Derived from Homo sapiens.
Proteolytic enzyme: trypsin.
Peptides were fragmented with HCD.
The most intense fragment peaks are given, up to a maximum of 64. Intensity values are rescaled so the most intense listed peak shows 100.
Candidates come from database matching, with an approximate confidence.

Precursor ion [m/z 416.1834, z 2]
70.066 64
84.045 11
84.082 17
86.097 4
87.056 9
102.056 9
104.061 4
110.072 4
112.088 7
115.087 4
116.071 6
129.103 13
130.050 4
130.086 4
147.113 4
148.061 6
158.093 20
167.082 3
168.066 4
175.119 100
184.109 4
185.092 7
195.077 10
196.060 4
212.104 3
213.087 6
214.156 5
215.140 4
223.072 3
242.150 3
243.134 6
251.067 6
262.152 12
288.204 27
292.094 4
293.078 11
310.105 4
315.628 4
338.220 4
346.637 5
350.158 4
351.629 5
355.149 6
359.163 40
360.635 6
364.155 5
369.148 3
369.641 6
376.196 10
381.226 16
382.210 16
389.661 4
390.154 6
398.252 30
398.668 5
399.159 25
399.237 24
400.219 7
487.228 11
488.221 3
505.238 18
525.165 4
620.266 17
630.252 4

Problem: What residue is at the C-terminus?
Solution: Arginine, R.

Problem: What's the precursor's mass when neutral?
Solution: The value is 830.352 Da, the product of (m/z − 1.00728) and 2.

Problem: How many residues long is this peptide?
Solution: 7 residues long.

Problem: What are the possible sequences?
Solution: NPDENSR, confident

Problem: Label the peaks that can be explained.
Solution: 70.066 (imm P) | 84.045 (imm E-H2O) | 87.056 (a1+) | 102.056 (imm E) | 112.088 (imm R-NH3) | 158.093 (y1-NH3+) | 175.119 (y1+) | 184.109 (a2+) | 185.092 (internal-PD-CO) | 195.077 (b2-NH3+) | 212.104 (b2+) | 213.087 (internal-PD) | 262.152 (y2+) | 310.105 (b3-NH3+) | 350.158 (y6-H2O++) | 359.163 (y6++) | 376.196 (y3+) | 487.228 (y4-H2O+) | 505.238 (y4+) | 620.266 (y5+)

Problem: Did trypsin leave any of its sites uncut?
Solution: Zero.